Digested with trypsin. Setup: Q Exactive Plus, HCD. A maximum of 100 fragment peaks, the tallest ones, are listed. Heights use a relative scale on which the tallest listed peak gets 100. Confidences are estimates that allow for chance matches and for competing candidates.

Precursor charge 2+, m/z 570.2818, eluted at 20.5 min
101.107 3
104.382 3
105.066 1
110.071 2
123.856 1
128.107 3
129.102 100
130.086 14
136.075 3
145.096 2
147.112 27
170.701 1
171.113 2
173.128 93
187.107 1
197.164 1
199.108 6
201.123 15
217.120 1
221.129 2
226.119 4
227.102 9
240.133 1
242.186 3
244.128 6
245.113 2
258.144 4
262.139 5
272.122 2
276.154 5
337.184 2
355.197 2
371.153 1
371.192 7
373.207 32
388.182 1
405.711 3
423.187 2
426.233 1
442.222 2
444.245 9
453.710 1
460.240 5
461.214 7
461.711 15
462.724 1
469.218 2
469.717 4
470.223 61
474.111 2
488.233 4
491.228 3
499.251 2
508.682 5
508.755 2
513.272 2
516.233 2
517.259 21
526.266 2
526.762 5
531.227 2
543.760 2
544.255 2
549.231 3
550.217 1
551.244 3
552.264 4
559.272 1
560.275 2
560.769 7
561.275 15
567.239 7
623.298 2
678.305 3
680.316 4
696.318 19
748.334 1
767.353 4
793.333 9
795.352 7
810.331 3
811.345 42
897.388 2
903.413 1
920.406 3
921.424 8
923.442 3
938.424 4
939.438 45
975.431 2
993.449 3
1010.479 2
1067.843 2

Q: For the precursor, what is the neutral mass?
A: Using (m/z − 1.00728) × 2, the mass is 1138.549 Da.

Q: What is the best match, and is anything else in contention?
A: TVATAVSSM[Oxidation]EK [95%]

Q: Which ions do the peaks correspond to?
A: 101.107 immonium K; 129.102 y1-H2O; 130.086 y1-NH3; 147.112 y1; 171.113 internal VA; 173.128 a2; 187.107 internal VS; 201.123 b2; 226.119 internal ATA-H2O; 244.128 internal ATA; 258.144 y2-H2O; 276.154 y2; 355.197 b4-H2O; 373.207 b4; 423.187 y3; 426.233 b5-H2O; 444.245 b5; 461.214 y9-H2O++; 461.711 y9-NH3++; 470.223 y9++; 561.275 parent-H2O++; 678.305 y6-H2O; 696.318 y6; 767.353 y7; 921.424 y9-H2O; 939.438 y9; 975.431 b10-H2O; 993.449 b10

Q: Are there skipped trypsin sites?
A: Zero.

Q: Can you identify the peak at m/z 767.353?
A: That peak, m/z 767.353, is y7: the last 7 residues (AVSSMEK), charge 1+.